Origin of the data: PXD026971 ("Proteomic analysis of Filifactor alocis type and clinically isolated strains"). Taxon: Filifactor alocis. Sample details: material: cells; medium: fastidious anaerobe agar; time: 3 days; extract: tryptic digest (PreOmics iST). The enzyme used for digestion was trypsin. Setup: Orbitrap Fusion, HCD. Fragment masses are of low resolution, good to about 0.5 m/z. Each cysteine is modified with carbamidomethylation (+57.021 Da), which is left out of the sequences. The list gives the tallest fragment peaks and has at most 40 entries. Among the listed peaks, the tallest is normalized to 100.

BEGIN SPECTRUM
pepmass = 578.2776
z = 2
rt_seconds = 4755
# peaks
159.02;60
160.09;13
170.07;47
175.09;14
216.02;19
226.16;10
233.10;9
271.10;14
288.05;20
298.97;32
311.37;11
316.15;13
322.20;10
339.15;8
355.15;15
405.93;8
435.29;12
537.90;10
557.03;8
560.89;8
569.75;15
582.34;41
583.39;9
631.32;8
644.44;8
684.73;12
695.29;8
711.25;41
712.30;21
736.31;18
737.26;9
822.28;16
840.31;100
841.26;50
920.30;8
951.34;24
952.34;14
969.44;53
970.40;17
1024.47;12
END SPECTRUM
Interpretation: WEEEFIFR (confidence 0.99)
Chemical formula: C56H74N12O15; Precursor error: +0.9 ppm; Explained intensity: 50%; Backbone bonds with an ion: 7 of 7; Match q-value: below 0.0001; Protein match: Uncharacterized protein (HMPREF0389_01455, D6GTL7); Position in protein: 151-158; Observed mass: 1154.541 Da; Order not shown by the fragments: none
Labelled peaks: y1 at 175.09 | a2 at 288.05 | b2 at 316.15 | y2 at 322.20 | y3 at 435.29 | b4-NH3 at 557.03 | y4 at 582.34 | y4+i at 583.39 | y5 at 711.25 | y5+i at 712.30 | y6 at 840.31 | y6+i at 841.26 | y7 at 969.44 | y7+i at 970.40